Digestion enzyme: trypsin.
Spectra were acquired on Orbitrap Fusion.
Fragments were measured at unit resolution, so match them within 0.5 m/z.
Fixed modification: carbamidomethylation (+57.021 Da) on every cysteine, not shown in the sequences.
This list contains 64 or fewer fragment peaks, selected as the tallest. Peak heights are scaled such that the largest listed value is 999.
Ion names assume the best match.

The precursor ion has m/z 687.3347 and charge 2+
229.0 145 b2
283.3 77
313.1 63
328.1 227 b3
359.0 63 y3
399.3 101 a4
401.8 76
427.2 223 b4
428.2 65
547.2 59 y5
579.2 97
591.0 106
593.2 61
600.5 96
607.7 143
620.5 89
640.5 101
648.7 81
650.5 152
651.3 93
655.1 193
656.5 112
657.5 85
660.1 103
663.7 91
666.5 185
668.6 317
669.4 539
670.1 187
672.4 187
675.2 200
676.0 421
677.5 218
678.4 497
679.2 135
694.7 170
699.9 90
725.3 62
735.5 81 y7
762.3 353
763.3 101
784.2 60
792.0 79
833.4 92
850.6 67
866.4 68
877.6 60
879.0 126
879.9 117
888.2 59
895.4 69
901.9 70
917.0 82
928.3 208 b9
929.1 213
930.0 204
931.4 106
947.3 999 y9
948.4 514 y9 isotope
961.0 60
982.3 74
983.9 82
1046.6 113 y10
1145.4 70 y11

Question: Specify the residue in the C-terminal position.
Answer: Lysine [K].

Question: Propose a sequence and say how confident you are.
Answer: VEVVPDGMTSDPK
Certainty: 99%

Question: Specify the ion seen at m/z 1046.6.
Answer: The m/z 1046.6 peak is y10, meaning the last 10 residues (VPDGMTSDPK), charge 1+.

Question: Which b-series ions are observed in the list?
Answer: b2, b3, b4 and b9.

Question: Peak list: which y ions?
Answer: y3, y5, y7, y9, y10 and y11.

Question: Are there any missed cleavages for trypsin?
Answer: None present.